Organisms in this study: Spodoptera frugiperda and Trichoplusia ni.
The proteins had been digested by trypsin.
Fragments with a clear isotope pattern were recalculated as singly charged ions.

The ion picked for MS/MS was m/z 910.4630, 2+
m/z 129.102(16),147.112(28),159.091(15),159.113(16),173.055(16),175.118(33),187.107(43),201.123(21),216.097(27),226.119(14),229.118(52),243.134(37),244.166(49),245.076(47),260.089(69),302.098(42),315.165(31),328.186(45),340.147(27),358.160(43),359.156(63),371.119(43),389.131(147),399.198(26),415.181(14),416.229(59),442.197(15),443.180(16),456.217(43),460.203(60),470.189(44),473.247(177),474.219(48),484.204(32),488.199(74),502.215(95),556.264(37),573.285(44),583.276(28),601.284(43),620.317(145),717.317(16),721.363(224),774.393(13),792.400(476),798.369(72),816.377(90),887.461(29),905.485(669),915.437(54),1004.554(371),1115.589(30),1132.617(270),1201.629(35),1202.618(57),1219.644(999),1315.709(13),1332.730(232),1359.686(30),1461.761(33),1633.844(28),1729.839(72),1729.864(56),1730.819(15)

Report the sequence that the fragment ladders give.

The precursor at m/z 910.4630 with charge 2+ has a neutral mass of 1818.911 Da.

y ladder, starting at 19.018 for water plus a proton, read from the C-terminus:
y1 175.118: +156.100 = R
y(n) 416.229: +241.111 = a stretch that the mass alone does not identify
y(n) 473.247: +57.018 = G
y(n) 620.317: +147.070 = F
y(n) 721.363: +101.046 = T
y(n) 792.400: +71.037 = A
y(n) 905.485: +113.085 = L/I
y(n) 1004.554: +99.069 = V
y(n) 1132.617: +128.063 = Q
y(n) 1219.644: +87.027 = S
y(n) 1332.730: +113.086 = L/I
y(n) 1461.761: +129.031 = E
MH+ minus the last y ion: 358.16 = a stretch that the mass alone does not identify

b ladder (N-terminus first), start = proton (1.007):
b2 187.107: +186.100 = a gap that could be S + V
b4 359.156: +172.049 = a gap that could be D + G
b5 488.199: +129.043 = E
b6 601.284: +113.085 = L/I
b8 816.377: +215.093 = a gap that could be N + T, or Q + S
b9 915.437: +99.060 = V

So far the sequence reads {186.100}{172.049}ELSQVLATFG{241.111}R, with masses in place of the unread parts. Mass does not tell L from I, so L stands for either.

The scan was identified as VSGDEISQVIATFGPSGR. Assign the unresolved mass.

VS weighs 186.100, for the gap of 186.100.
GD weighs 172.048, for the gap of 172.049.
PSG weighs 241.106, for the gap of 241.111.
Total: 1818.911 Da calculated, 1818.911 Da from the precursor.

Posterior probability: 99%
Fragment matches: y1 (175.118), y4 (416.229), y5 (473.247), y6 (620.317), y7 (721.363), y8 (792.400), y9 (905.485), y10 (1004.554), y11 (1132.617), y12 (1219.644), y13 (1332.730), y14 (1461.761), b2 (187.107), b4 (359.156), b5 (488.199), b6 (601.284), b8 (816.377), b9 (915.437), y4-NH3 (399.198), y5-NH3 (456.217), y8-H2O (774.393), y11-NH3 (1115.589), y12-H2O (1201.629), y12-NH3 (1202.618), y13-NH3 (1315.709), b3-H2O (226.119), b5-H2O (470.189), b6-H2O (583.276), b8-H2O (798.369), a2 (159.113), a5 (460.203), a6 (573.285), int GD (173.055), int IS (201.123), int SQ (216.097), int EI (243.134), int DE (245.076), int SGD (260.089), int GDE (302.098), int SQV (315.165), int DEI (358.160), int SGDE (389.131), int GDEI (415.181)